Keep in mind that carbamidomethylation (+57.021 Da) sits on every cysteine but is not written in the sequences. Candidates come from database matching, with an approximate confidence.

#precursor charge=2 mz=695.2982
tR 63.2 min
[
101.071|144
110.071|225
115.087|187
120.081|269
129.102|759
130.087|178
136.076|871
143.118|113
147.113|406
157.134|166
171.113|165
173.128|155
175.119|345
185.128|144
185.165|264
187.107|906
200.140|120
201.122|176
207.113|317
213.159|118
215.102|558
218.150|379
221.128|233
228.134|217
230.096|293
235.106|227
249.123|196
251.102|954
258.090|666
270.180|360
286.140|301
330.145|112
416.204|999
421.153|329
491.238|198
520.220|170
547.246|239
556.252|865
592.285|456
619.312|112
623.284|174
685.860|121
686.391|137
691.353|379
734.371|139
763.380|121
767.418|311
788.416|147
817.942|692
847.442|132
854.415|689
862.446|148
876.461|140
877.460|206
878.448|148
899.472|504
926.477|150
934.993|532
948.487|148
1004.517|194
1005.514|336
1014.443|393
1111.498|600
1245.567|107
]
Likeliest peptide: DYPCYVTGW[Oxidation]GR (70%); something else (30%)
Peak labels:
[
101.071|144 (none)
110.071|225 (none)
115.087|187 (none)
120.081|269 (none)
129.102|759 (none)
130.087|178 (none)
136.076|871 (Imm-Y)
143.118|113 (none)
147.113|406 (none)
157.134|166 (none)
171.113|165 (none)
173.128|155 (none)
175.119|345 (y1)
185.128|144 (none)
185.165|264 (none)
187.107|906 (none)
200.140|120 (none)
201.122|176 (none)
207.113|317 (none)
213.159|118 (none)
215.102|558 (none)
218.150|379 (none)
221.128|233 (none)
228.134|217 (none)
230.096|293 (none)
235.106|227 (none)
249.123|196 (none)
251.102|954 (a2)
258.090|666 (none)
270.180|360 (none)
286.140|301 (none)
330.145|112 (none)
416.204|999 (y3-H2O)
421.153|329 (internal YPC)
491.238|198 (y4)
520.220|170 (internal PCYV)
547.246|239 (y9-H2O²⁺)
556.252|865 (y9²⁺)
592.285|456 (y5)
619.312|112 (none)
623.284|174 (none)
685.860|121 (none)
686.391|137 (none)
691.353|379 (y6)
734.371|139 (none)
763.380|121 (none)
767.418|311 (none)
788.416|147 (none)
817.942|692 (none)
847.442|132 (none)
854.415|689 (y7)
862.446|148 (none)
876.461|140 (none)
877.460|206 (none)
878.448|148 (none)
899.472|504 (none)
926.477|150 (none)
934.993|532 (none)
948.487|148 (none)
1004.517|194 (none)
1005.514|336 (none)
1014.443|393 (y8)
1111.498|600 (y9)
1245.567|107 (none)
]

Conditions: Enzyme used for proteolysis: trypsin.